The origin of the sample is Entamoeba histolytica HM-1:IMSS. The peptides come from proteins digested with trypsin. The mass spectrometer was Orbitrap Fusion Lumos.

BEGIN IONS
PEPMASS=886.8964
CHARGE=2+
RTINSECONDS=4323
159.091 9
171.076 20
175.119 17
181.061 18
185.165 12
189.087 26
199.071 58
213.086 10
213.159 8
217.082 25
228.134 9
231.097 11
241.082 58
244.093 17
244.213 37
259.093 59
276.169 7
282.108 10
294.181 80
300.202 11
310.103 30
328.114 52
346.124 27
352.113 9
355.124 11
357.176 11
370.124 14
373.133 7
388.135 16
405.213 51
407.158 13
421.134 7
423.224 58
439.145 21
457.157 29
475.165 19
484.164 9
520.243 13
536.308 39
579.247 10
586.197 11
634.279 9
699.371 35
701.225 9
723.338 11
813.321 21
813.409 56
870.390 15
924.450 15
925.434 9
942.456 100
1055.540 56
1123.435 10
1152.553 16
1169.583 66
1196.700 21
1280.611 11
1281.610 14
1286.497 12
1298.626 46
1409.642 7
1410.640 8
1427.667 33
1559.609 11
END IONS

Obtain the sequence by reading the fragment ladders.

The precursor appears at m/z 886.8964 with charge 2+; its neutral mass is 1771.778 Da.

y-ion ladder, read starting at the C-terminus, from H2O plus a proton (19.018):
y2 294.181: +275.163 = tentatively F + K, order unknown
y3 423.224: +129.043 = E
y4 536.308: +113.084 = L/I
y5 699.371: +163.063 = Y
y6 813.409: +114.038 = N
y7 942.456: +129.047 = E
y8 1055.540: +113.084 = L/I
y9 1169.583: +114.043 = N
y10 1298.626: +129.043 = E
y11 1427.667: +129.041 = E
Subtract the last y ion from the whole peptide (MH+): 345.12 = unidentified residues

b ions read from the N-terminal end; the starting point is a proton (1.007):
b2 217.082: +216.075 = tentatively D + T, or E + S, order unknown
b3 346.124: +129.042 = E
b4 475.165: +129.041 = E

Together the steps give {216.075}EEENLENYLE{275.163}, with each open stretch written as its mass. I and L are not distinguished.

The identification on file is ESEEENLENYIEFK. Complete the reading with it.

Gap 216.075 -> ES (216.075)
Gap 275.163 -> FK (275.163)
The peptide's calculated mass is 1771.779 Da.

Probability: 99%
Fragment annotation:
mz,ion
294.181,y2
423.224,y3
536.308,y4
699.371,y5
813.409,y6
942.456,y7
1055.540,y8
1169.583,y9
1298.626,y10
1427.667,y11
217.082,b2
346.124,b3
475.165,b4
276.169,y2-H2O
405.213,y3-H2O
924.450,y7-H2O
925.434,y7-NH3
1152.553,y9-NH3
1280.611,y10-H2O
1281.610,y10-NH3
1410.640,y11-NH3
199.071,b2-H2O
328.114,b3-H2O
457.157,b4-H2O
586.197,b5-H2O
701.225,b6-NH3
813.321,b7-H2O
189.087,a2
228.134,internal NL
231.097,internal EE-CO
241.082,internal EE-H2O
244.093,internal EN
259.093,internal EE
355.124,internal EEN-H2O
357.176,internal ENL
370.124,internal EEE-H2O
373.133,internal EEN
388.135,internal EEE
407.158,internal ENY
520.243,internal LENY